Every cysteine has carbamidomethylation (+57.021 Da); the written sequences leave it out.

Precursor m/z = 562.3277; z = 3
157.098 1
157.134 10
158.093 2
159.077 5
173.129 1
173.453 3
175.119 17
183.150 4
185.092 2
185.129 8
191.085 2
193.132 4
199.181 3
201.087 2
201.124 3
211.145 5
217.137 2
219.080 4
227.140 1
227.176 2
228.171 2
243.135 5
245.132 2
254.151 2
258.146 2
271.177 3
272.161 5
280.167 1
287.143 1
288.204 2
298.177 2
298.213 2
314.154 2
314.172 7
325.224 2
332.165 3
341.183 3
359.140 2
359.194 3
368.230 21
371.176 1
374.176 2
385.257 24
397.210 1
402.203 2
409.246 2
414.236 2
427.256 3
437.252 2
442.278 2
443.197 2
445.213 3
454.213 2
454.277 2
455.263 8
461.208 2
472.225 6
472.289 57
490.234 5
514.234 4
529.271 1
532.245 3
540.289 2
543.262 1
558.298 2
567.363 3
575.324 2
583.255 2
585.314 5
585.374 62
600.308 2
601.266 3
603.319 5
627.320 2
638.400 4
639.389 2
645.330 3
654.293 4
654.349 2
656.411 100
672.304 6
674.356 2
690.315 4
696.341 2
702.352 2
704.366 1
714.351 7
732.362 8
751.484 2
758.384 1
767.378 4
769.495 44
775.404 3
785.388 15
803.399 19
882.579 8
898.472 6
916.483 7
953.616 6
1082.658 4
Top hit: TGLSMLEALIALSPLR, medium or TGLSMLEALIAISPLR, very low
Mass alone cannot separate the I and L versions.
Precursor neutral mass: 1683.961 Da
Assigned peaks under the best match: {"internal SP-CO": 157.098, "internal AL-CO": 157.134, "y1-NH3": 158.093, "b2": 159.077, "internal LS-CO": 173.129, "y1": 175.119, "internal PL-CO": 183.150, "internal SP": 185.092, "internal AL": 185.129, "internal SM-CO": 191.085, "y3++": 193.132, "internal LI-CO": 199.181, "internal EA": 201.087, "internal LS": 201.124, "internal PL": 211.145, "internal ML-CO": 217.137, "internal SM": 219.080, "internal LI": 227.176, "internal LE": 243.135, "internal ML": 245.132, "b3-H2O": 254.151, "internal GLS": 258.146, "y2-NH3": 271.177, "b3": 272.161, "internal LSP-H2O": 280.167, "y2": 288.204, "internal LSP": 298.177, "internal ALI": 298.213, "internal LSM-H2O": 314.154, "internal LEA": 314.172, "internal LSM": 332.165, "b4-H2O": 341.183, "b4": 359.194, "y3-NH3": 368.230, "internal MLE": 374.176, "y3": 385.257, "internal LEAL": 427.256, "internal MLEA": 445.213, "y4-H2O": 454.277, "y4-NH3": 455.263, "internal SMLE": 461.208, "b5-H2O": 472.225, "y4": 472.289, "b5": 490.234, "y5-H2O": 567.363, "a6": 575.324, "b6-H2O": 585.314, "y5": 585.374, "b6": 603.319, "y6-H2O": 638.400, "y6-NH3": 639.389, "y6": 656.411, "a7": 704.366, "b7-H2O": 714.351, "b7": 732.362, "y7-H2O": 751.484, "y7": 769.495, "a8": 775.404, "b8-H2O": 785.388, "b8": 803.399, "y8": 882.579, "b9-H2O": 898.472, "b9": 916.483, "y9": 953.616, "y10": 1082.658}

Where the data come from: The biological material was derived from Fusobacterium nucleatum subsp. nucleatum ATCC 23726. The sample was digested using trypsin. Peptides were fragmented with HCD and the spectra were recorded on Orbitrap Fusion.